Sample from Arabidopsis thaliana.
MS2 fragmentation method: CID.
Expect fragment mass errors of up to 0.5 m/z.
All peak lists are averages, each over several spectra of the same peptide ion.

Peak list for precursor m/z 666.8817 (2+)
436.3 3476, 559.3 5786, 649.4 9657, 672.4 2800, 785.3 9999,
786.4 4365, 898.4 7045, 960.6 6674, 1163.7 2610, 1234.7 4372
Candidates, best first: {"(me2)-AASDWLLIYPK(me2)": "99%"}
Formula: C66H101N13O16
Calculated monoisotopic mass: 1331.7489 Da
Cleavages seen: 5 of 10
Order taken from the database: A1-D4, Y9-K11
Ions assigned: 559.3: b5 | 672.4: b6 | 785.3: b7 | 786.4: b7 iso1 | 898.4: b8 | 960.6: y7